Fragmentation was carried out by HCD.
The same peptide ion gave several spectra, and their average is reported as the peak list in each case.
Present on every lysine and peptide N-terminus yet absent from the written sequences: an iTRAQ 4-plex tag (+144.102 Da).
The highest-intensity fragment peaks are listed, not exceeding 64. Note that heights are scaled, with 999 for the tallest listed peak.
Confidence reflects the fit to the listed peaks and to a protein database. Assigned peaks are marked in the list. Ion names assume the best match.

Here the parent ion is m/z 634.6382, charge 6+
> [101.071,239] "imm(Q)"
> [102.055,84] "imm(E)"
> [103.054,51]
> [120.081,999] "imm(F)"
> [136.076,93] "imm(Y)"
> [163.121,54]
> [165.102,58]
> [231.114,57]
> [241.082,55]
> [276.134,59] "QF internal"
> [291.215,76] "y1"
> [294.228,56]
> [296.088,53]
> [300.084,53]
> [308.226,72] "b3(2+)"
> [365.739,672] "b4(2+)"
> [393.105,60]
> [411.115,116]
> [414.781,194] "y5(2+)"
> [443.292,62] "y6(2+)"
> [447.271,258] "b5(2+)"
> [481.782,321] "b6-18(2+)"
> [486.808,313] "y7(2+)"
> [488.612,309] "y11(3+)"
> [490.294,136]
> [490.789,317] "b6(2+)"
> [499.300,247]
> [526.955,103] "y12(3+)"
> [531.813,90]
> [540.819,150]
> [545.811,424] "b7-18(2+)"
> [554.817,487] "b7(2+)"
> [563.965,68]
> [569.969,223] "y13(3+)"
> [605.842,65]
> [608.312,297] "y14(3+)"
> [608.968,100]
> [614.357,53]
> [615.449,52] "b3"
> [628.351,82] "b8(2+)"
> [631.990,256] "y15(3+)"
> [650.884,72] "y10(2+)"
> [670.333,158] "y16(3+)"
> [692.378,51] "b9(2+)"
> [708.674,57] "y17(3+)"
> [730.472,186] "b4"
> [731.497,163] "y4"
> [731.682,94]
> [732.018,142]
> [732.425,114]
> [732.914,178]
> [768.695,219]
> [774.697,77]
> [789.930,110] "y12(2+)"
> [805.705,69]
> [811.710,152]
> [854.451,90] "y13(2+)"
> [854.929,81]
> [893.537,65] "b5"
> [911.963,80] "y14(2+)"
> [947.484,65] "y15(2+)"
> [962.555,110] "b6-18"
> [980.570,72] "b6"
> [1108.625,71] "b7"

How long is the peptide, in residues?
Length: 28 residues.

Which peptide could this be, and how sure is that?
* KVVDYSQFQES[Phospho]DDADEDYGRDSGPPAKK	0.99

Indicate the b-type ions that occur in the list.
b3, b4, b5, b6, b7, b8 and b9.